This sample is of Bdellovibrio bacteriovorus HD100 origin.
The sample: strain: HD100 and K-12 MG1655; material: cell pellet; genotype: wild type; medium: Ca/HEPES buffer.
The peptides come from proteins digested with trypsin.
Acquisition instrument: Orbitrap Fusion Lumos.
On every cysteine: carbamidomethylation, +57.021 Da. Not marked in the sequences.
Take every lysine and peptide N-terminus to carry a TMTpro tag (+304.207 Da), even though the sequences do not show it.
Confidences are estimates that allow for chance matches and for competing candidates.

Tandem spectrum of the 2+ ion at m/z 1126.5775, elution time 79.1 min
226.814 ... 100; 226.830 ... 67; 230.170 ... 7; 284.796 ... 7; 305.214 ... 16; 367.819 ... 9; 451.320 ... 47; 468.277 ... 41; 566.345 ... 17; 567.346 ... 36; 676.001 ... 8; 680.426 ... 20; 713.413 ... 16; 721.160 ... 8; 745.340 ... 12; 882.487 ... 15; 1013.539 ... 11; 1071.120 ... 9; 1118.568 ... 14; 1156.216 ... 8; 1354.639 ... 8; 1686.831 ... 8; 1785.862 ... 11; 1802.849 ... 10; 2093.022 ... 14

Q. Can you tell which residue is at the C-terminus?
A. Residue: lysine (K).

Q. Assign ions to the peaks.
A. 305.214 (tag ion); 451.320 (y1); 468.277 (b1); 566.345 (y2); 567.346 (b2); 680.426 (b3); 713.413 (y3); 882.487 (b5); 1013.539 (y6)

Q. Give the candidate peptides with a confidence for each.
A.
- YVLSDENNGGWFDK (99%)

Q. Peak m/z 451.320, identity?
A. That's y1 at m/z 451.320, in other words the last residue (K), charge 1+.

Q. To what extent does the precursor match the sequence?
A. Theory gives m/z 1126.5776; the error is then -0.1 ppm.